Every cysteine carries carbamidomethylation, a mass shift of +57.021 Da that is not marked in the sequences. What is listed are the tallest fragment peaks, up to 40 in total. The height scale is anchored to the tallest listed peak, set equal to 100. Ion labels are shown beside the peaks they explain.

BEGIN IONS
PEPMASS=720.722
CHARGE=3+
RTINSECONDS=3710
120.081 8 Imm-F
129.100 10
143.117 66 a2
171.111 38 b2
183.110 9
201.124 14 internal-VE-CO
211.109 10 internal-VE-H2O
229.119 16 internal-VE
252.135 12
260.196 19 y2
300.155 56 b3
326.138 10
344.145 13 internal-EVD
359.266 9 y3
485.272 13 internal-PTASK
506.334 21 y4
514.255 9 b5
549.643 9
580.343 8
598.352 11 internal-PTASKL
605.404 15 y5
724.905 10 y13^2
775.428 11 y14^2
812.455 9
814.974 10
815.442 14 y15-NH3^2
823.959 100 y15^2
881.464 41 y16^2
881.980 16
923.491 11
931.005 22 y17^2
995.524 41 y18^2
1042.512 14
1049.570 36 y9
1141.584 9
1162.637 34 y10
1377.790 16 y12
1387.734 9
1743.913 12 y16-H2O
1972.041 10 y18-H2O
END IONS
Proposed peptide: AVEVDPTASKLNTNDVFVLK
P(correct): 99%
Modifications: none
Theoretical neutral mass: 2159.1474 Da
Cleavages seen: 13 of 19
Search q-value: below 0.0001

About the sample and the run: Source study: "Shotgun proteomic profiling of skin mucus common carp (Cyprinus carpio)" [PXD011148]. The analysed material came from Cyprinus carpio. Recorded for this sample: material: skin mucus; treatment: Ichthyophthirius multifiliis exposure by cohabitation; time: 9 days post-exposure; group: exposed 9 days. Proteolysis: trypsin. Data acquired on TripleTOF 5600.